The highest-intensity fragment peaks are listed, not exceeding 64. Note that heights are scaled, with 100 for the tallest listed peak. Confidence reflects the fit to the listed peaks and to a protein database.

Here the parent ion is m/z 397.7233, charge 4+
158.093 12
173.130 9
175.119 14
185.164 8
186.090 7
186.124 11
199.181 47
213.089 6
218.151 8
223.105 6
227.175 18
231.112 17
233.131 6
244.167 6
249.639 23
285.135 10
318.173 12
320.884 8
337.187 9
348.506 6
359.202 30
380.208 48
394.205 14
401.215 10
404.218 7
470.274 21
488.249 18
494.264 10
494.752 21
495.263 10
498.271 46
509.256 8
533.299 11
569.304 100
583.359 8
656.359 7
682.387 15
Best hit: RLAEIQELHHSVR - 0.90
Elemental formula: C68H114N24O20
Calculated mass: 1586.8641 Da
Precursor error: -0.0 ppm
From protein: Coiled-coil domain-containing protein 22 (Ccdc22, Q9JIG7)
Fragment annotation:
175.119 → y1
318.173 → y5^2
470.274 → b4
583.359 → b5
158.093 → y1-NH3
494.264 → y8-H2O^2
494.752 → y8-NH3^2

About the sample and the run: Species of origin: Mus musculus. enzyme=trypsin. Fragmentation by HCD; spectra measured on Orbitrap Exploris 480.